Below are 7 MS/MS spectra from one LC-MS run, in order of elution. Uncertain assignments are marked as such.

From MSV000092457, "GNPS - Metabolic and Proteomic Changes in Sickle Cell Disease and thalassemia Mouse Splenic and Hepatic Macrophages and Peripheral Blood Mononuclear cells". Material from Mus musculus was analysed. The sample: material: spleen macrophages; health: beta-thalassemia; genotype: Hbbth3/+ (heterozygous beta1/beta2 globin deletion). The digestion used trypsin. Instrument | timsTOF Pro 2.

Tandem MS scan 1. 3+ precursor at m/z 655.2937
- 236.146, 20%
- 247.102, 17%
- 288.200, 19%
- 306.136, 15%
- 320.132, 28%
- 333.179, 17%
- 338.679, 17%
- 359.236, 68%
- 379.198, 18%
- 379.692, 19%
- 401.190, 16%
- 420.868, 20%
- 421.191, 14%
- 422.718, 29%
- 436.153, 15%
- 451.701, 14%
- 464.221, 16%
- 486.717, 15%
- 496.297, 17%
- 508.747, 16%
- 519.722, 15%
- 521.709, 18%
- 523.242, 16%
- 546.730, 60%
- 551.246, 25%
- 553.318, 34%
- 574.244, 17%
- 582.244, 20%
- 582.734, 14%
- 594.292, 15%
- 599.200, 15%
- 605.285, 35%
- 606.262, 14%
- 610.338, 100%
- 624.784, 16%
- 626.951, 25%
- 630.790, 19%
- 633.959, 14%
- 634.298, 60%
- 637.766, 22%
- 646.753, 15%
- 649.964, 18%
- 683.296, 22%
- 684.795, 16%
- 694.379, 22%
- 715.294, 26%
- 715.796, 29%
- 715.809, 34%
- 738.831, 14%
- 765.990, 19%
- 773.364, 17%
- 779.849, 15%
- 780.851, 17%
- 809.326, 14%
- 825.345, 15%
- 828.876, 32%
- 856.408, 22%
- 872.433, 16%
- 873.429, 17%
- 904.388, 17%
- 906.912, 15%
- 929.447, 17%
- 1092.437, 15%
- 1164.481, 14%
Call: SGVYKHEAGDM[Dioxidation]M[Oxidation]GGHAIR
Confidence: 85%
Taxon: Mus musculus
Explained peaks: 288.20: y2, 359.24: y3, 379.20: y7^2, 401.19: b7^2, 496.30: y4, 546.73: y10^2, 553.32: y5, 582.24: y11^2, 610.34: y6, 633.96: precursor-64^3, 637.77: y12-18^2, 683.30: y13-64^2, 715.29: y13^2, 715.80: y13^2+i, 856.41: y8-64, 872.43: b8, 873.43: b8+i, 929.45: b9, 1092.44: y10

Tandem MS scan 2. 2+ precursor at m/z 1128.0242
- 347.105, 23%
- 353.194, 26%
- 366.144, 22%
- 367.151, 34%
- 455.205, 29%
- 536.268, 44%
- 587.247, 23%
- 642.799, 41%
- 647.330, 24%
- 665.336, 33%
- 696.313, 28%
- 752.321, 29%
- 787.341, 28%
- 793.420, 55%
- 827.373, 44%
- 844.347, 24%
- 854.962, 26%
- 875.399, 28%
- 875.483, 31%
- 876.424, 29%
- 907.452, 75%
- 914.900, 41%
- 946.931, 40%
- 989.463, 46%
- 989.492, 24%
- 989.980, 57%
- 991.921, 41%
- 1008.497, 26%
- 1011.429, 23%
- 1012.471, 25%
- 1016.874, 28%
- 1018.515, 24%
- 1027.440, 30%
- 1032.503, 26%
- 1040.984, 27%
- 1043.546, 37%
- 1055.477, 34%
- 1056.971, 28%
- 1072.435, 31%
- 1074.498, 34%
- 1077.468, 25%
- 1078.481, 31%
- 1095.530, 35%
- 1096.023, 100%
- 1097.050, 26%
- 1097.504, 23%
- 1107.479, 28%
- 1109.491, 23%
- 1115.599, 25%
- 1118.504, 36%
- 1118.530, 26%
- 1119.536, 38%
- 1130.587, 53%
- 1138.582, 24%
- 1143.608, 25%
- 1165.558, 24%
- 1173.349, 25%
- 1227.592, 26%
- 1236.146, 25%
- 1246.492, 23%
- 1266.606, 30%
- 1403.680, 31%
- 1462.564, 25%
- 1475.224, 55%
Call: unidentified

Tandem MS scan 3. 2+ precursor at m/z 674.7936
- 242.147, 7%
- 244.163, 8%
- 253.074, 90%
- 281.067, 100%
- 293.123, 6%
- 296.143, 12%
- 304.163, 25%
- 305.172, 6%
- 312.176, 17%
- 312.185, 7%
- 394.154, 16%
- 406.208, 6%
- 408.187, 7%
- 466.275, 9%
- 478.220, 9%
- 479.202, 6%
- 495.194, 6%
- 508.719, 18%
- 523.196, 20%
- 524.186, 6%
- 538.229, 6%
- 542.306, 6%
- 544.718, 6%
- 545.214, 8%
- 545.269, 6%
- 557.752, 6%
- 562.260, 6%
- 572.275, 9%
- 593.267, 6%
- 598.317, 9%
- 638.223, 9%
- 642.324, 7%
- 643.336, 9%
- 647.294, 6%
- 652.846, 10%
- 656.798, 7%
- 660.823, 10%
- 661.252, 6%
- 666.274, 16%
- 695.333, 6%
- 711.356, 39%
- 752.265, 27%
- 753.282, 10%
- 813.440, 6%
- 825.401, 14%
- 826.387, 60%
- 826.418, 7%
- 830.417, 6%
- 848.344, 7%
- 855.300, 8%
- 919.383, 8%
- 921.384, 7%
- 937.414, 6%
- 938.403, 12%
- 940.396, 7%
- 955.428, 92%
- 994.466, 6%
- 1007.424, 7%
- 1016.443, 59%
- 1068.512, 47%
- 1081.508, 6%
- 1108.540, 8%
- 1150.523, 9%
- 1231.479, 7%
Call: C[Pyro-carbamidomethyl]HLEDNMYKR
Confidence: 75%
Explained peaks: 253.07: a2, 281.07: b2, 394.15: b3, 466.28: y3, 478.22: y7^2, 523.20: b4, 638.22: b5, 666.27: precursor-17^2, 711.36: y5, 752.27: b6, 826.39: y6, 937.41: y7-18, 938.40: y7-17, 955.43: y7, 1068.51: y8

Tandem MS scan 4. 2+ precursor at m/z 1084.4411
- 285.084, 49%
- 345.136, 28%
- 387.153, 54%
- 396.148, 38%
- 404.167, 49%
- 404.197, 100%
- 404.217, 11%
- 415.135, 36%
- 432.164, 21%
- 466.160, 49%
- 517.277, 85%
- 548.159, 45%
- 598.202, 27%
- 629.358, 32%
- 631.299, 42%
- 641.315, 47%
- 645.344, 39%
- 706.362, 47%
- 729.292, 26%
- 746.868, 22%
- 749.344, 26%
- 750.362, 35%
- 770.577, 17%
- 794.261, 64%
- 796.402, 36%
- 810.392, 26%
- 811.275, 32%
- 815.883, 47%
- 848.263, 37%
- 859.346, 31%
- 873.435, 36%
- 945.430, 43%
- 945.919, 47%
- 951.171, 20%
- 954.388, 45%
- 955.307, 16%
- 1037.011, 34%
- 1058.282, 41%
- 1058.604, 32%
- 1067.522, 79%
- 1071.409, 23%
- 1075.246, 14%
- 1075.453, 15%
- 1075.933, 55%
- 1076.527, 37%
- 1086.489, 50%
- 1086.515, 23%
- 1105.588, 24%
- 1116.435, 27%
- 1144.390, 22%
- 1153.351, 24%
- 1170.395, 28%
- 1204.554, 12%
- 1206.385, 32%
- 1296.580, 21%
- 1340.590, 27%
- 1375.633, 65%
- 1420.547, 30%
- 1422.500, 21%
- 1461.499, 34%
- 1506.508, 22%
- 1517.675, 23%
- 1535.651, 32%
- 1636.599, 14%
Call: QDTSSDC[Carbamidomethyl]C[Carbamidomethyl]FSYATQIPC[Carbamidomethyl]K
Confidence: 75%
Explained peaks: 345.14: b3, 404.20: y3, 432.16: b4, 517.28: y4, 645.34: y5, 794.26: b7, 954.39: y16-17^2, 1067.52: y9, 1075.45: precursor-18^2, 1075.93: precursor-17^2, 1170.40: b10-18, 1422.50: b12, 1506.51: b13-17

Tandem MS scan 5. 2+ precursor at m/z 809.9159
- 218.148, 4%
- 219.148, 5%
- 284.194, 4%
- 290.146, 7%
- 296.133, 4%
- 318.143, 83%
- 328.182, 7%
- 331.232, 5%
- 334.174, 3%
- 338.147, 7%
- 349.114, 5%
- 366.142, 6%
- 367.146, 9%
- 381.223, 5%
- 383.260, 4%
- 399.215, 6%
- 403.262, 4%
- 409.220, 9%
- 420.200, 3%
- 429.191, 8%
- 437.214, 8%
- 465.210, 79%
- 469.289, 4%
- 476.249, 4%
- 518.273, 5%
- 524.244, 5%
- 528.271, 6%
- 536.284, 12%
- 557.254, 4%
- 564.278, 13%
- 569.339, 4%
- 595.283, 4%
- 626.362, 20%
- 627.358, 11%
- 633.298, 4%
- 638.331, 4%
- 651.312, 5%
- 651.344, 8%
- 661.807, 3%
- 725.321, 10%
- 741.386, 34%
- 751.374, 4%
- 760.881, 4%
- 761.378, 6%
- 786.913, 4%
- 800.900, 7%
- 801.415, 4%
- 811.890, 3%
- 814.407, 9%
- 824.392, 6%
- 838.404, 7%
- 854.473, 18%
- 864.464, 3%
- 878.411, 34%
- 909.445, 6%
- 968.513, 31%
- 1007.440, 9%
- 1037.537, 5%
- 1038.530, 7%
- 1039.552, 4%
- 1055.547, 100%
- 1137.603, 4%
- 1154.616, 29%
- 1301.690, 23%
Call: VW[Dioxidation]FVSNIDGTHIAK
Confidence: 90%
Explained peaks: 218.15: y2, 290.15: a2, 296.13: int(GTH), 318.14: b2, 331.23: y3, 334.17: int(FVS), 338.15: int(W[Dioxidation]F-28), 366.14: int(W[Dioxidation]F), 409.22: int(GTHI), 437.21: a3, 465.21: b3, 476.25: y9-17^2, 528.27: y10^2, 536.28: a4, 564.28: b4, 569.34: y5, 626.36: y6, 633.30: b5-18, 651.31: b5, 651.34: y12^2, 741.39: y7, 751.37: y13-18^2, 800.90: precursor-18^2, 854.47: y8, 968.51: y9, 1037.54: y10-18, 1038.53: y10-17, 1055.55: y10, 1137.60: y11-17, 1154.62: y11, 1301.69: y12

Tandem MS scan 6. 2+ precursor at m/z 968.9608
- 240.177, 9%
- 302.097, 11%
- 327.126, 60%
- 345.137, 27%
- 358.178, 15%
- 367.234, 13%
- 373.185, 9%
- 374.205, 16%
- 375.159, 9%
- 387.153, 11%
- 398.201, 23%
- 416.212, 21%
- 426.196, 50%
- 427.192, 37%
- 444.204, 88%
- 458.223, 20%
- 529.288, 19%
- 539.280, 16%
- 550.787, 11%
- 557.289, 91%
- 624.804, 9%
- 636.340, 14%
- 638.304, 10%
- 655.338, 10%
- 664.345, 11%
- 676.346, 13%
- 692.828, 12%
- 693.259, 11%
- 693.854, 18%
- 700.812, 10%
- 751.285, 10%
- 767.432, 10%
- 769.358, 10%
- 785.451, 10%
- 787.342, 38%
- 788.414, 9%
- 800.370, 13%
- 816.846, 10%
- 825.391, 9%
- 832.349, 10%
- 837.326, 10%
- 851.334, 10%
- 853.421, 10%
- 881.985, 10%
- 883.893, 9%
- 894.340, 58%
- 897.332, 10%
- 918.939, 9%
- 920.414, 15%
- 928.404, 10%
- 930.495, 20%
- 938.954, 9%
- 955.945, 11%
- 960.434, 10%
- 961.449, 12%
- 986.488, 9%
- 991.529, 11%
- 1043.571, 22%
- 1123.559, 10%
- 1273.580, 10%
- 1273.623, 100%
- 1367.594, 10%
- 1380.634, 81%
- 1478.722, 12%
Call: not identified

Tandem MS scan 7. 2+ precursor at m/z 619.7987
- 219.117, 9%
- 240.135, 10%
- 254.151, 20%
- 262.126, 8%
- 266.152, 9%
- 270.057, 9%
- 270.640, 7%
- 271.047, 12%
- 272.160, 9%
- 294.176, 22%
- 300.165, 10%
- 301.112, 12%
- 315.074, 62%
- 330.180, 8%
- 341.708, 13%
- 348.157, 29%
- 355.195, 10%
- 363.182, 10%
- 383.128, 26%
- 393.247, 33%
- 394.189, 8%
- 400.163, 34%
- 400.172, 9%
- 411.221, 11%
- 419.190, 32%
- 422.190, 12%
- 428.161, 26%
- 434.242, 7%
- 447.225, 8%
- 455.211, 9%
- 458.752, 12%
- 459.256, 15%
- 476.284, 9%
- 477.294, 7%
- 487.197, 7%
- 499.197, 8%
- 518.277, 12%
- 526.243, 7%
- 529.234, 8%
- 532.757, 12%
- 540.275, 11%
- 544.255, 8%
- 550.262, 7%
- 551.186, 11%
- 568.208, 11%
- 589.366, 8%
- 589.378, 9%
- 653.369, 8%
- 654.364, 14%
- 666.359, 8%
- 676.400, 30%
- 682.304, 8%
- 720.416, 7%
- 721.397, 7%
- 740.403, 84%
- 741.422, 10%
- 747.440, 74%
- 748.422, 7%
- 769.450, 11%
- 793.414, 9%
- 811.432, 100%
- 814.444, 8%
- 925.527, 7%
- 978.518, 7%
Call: C[Pyro-carbamidomethyl]GNIASIM[Oxidation]VFK
Confidence: 70%
Explained peaks: 272.16: int(IAS), 294.18: y2, 315.07: b3, 348.16: int(SIM[Oxidation]), 393.25: y3, 400.16: a4, 428.16: b4, 447.23: int(SIM[Oxidation]V), 476.28: y4-64, 499.20: b5, 540.28: y4, 568.21: b6-18, 589.37: y5-64, 653.37: y5, 676.40: y6-64, 740.40: y6, 747.44: y7-64, 793.41: y7-18, 811.43: y7